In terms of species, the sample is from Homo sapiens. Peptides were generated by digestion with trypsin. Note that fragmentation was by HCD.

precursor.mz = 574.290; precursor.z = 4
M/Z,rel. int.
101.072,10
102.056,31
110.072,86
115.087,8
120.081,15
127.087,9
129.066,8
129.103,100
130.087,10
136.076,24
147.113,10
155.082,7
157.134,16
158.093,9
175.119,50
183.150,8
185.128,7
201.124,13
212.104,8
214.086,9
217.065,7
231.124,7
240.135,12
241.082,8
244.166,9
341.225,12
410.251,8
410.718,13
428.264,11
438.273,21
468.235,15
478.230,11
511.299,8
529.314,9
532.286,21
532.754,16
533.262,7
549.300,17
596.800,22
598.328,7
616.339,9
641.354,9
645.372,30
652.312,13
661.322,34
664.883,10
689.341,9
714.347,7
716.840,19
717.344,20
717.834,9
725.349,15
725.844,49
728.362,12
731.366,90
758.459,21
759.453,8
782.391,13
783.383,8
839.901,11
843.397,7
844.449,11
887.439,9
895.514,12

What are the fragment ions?
  175.119 y(1) +R
  549.300 y(5)
  410.718 y(7)²⁺ +RD
  468.235 y(8)²⁺ +N(+0.98)
  532.754 y(9)²⁺ +E
  596.800 y(10)²⁺ +K
  661.322 y(11)²⁺ +E
  725.844 y(12)²⁺ +E
  782.391 y(13)²⁺ +I
  839.901 y(14)²⁺ +D
  341.225 b(3) +RLA
  428.264 b(4) +S
  529.314 b(5) +T
  616.339 b(6) +S
  731.366 b(7) +D
  844.449 b(8) +I
  158.093 y(1)-NH3
  652.312 y(11)-H2O²⁺
  716.840 y(12)-H2O²⁺
  127.087 b(2)-NH3²⁺
  410.251 b(4)-H2O
  511.299 b(5)-H2O
  598.328 b(6)-H2O
  714.347 b(7)-NH3
  157.134 internal LA-CO
  185.128 internal LA
  201.124 internal SL
  102.056 imm E
  717.344 y(12)-H2O²⁺ isotope

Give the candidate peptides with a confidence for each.
RLASTSDIEEKEN(+0.98)RDSSSLR 0.90